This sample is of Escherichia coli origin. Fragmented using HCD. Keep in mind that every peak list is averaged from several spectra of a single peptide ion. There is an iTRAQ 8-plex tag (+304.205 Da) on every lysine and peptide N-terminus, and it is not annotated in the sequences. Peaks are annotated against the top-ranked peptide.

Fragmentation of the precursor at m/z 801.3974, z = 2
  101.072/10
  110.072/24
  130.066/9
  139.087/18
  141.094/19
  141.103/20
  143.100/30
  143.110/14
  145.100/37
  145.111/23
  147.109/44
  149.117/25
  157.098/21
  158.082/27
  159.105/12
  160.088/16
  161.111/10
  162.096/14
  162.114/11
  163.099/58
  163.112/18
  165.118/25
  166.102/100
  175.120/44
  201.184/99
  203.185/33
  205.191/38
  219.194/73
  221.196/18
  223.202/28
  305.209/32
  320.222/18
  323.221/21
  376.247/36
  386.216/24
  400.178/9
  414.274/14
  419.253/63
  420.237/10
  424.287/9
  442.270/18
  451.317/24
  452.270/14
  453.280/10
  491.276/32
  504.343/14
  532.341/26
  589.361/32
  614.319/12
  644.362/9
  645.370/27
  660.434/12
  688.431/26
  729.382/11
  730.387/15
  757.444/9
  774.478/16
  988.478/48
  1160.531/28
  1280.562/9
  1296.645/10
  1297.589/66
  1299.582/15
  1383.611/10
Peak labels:
- 175.120: y(1)
- 988.478: y(8)
- 1160.531: y(10)
- 442.270: b(1)
- 614.319: b(3)
- 414.274: a(1)
- 101.072: imm Q
- 110.072: imm H
- 305.209: whole tag
Match: HGDGWQGWQAR
Match confidence: 0.90
Other candidates: none found
Modifications: only the fixed ones
Source protein: Protein-L-isoaspartate O-methyltransferase (pcm, P0A7A5)
Position in protein: 129-139